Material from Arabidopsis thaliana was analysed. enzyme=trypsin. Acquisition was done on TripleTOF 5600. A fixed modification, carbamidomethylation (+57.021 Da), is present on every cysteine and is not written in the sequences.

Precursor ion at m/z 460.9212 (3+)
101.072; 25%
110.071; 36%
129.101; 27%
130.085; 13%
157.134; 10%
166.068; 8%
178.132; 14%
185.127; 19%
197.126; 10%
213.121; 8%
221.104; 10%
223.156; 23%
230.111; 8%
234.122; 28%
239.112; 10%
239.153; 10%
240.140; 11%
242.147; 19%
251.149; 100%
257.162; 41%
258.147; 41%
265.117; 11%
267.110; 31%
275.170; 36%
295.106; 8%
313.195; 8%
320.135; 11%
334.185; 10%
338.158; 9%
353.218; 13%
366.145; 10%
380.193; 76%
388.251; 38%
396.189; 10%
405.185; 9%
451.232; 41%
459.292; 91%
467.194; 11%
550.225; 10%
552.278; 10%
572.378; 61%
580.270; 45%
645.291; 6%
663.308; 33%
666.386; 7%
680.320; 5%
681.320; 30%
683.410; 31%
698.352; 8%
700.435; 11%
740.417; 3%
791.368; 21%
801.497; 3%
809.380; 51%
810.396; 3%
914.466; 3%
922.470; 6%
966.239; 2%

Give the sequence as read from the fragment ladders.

The precursor, m/z 460.9212 with charge state 3+, has neutral mass 1379.742 Da.

y series, reading in from the C-terminus, initial value water plus a proton (19.018):
y2 275.170: +256.152 = maybe K + Q; order not shown
y3 388.251: +113.081 = L/I
y4 459.292: +71.041 = A
y5 572.378: +113.086 = L/I
y6 700.435: +128.057 = Q
y7 801.497: +101.062 = T
Whole peptide (MH+) minus the last y ion: 579.25 = residues left unassigned

b ladder, starting at 1.007 for a proton, read from the N-terminus:
b2 251.149: +250.142 = maybe H + L/I; order not shown
b3 380.193: +129.044 = E
b4 451.232: +71.039 = A
b5 580.270: +129.038 = E
b6 681.320: +101.050 = T
b7 809.380: +128.060 = Q
b8 922.470: +113.090 = L/I

What the steps support is <gap 250.142>EAETQLAL<gap 256.152>; they leave the rest open. I and L are not distinguished.

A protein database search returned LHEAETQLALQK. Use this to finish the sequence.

- LH: calculated 250.143, observed 250.142
- QK: calculated 256.154, observed 256.152
Calculated mass 1379.741 Da; observed 1379.742 Da.

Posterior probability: 99%
Peak identities: 251.149 = b2 | 459.292 = y4 | 380.193 = b3 | 572.378 = y5 | 809.380 = b7 | 580.270 = b5 | 451.232 = b4 | 257.162 = y2-H2O | 258.147 = y2-NH3 | 388.251 = y3 | 110.071 = Imm-H | 275.170 = y2 | 663.308 = b6-H2O | 267.110 = HE internal | 683.410 = y6-NH3 | 681.320 = b6 | 129.101 = y1-H2O | 101.072 = Imm-Q | 223.156 = a2 | 791.368 = b7-H2O | 185.127 = LA internal | 242.147 = QL internal | 130.085 = y1-NH3 | 700.435 = y6 | 552.278 = a5 | 157.134 = LA-CO internal | 239.112 = HE-CO internal | 396.189 = b7-H2O++ | 230.111 = TQ internal | 922.470 = b8 | 801.497 = y7